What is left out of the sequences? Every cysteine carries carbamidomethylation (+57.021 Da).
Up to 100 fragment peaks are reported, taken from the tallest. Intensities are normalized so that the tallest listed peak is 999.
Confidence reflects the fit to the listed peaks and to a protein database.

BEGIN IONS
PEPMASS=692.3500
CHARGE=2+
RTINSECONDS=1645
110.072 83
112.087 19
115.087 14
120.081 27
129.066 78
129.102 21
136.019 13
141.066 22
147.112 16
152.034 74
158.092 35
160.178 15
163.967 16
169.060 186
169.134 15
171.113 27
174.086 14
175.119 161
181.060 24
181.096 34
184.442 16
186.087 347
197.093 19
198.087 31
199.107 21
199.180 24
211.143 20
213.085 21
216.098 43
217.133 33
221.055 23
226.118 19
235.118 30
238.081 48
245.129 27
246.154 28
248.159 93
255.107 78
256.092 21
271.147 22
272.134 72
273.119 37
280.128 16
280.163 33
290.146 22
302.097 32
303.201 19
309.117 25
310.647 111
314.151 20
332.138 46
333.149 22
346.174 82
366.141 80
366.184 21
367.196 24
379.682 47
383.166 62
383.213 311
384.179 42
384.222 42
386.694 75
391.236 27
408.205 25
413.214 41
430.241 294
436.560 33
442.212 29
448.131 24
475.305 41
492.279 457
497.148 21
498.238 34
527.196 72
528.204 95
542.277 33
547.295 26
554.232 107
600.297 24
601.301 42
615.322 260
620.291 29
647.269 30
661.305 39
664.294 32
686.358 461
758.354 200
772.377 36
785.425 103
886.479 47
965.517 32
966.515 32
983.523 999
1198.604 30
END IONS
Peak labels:
y1 +R 175.119
y2 +A 246.154
y4 +PS 430.241
y6 +GQ 615.322
y7 +A 686.358
y8 +V 785.425
y9 +T 886.479
y10 +P 983.523
y12 +SQ 1198.604
b2 +GQ 186.087
b3 +S 273.119
b5 +QP 498.238
y4-NH3 413.214
y10-H2O 965.517
y11-H2O^2 547.295
b2-NH3 169.060
b3-H2O 255.107
b3-NH3 256.092
b4-H2O 383.166
a2 158.092
a3 245.129
int AG 129.066
int VA 171.113
int PT-H2O 181.096
int QS-H2O 198.087
int PT 199.107
int QS 216.098
int QP 226.118
imm. R-NH3 112.087
y10-H2O+i 966.515
Top candidate: GQSQPTVAGQPSAR [0.99]
Share of listed intensity explained: 53%; Bonds covered: 10 of 13; Protein: Receptor-type tyrosine-protein phosphatase-like N (PTPRN, Q16849); Location: 452-465; Organism: Homo sapiens

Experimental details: The sample material stems from Homo sapiens. Fragmentation method: HCD.